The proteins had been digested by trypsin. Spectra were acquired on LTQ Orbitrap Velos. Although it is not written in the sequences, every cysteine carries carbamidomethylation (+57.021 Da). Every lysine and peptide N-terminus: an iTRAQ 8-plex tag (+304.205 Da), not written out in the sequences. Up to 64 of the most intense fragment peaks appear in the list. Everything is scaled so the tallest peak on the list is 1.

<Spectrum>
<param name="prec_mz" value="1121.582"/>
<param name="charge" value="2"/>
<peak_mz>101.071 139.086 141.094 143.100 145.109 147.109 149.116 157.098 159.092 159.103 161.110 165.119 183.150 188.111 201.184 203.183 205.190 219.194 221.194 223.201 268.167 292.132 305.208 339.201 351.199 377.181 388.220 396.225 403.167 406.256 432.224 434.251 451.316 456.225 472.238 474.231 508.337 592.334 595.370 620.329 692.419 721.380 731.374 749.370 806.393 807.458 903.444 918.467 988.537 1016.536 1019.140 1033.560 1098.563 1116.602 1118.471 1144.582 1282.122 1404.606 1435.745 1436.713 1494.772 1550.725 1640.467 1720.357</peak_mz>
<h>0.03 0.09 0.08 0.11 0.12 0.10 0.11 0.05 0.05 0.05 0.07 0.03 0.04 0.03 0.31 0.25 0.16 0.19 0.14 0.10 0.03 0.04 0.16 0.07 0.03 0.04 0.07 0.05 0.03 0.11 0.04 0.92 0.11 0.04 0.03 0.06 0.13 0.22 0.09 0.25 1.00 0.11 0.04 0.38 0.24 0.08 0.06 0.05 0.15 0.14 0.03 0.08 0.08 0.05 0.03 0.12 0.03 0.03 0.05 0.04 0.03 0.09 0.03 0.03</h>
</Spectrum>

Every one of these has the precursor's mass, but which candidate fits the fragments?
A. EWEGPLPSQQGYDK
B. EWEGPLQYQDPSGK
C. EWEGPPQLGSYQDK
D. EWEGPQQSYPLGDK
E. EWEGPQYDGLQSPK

The answer is B.

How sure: secure
Fragment assignments:
| m/z | ion |
|---|---|
| 692.42 | y4+ |
| 434.25 | b1+ |
| 749.37 | b3+ |
| 620.33 | b2+ |
| 806.39 | b4+ |
| 592.33 | a2+ |
| 305.21 | whole tag |
| 988.54 | a6+ |
| 1016.54 | b6+ |
| 508.34 | y2+ |
| 1144.58 | b7+ |
| 451.32 | y1+ |
| 406.26 | a1+ |
| 721.38 | a3+ |
| 1550.73 | b10+ |
| 595.37 | y3+ |
| 1098.56 | y7+ |
| 339.20 | internal PLQ |
| 903.44 | b5+ |
| 159.09 | Imm-W |
| 918.47 | y6-NH3+ |
| 101.07 | Imm-Q |